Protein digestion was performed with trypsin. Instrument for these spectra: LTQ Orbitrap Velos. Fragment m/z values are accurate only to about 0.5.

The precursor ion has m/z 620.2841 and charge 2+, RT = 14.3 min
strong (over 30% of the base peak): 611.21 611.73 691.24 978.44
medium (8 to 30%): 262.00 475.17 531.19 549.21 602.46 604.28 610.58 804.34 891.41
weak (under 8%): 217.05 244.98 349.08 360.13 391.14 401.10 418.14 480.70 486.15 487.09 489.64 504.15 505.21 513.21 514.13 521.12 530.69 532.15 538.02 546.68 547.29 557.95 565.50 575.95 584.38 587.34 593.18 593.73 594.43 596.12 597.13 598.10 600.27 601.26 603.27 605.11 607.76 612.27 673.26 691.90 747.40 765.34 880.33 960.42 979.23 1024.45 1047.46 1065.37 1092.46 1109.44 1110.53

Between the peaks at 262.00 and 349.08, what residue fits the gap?
Taking the difference yields 87.08, in agreement with serine (S), residue mass 87.03.

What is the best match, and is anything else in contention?
NFSSLDSGAGER
ID confidence: confident

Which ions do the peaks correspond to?
691.24 y7 | 804.34 y8 +L | 891.41 y9 +S | 978.44 y10 +S | 489.64 y10++ | 262.00 b2 +NF | 349.08 b3 +S | 549.21 b5 +SL | 1065.37 b11 | 960.42 y10-H2O | 480.70 y10-H2O++ | 244.98 b2-NH3 | 418.14 b4-H2O | 531.19 b5-H2O | 611.21 parent-H2O++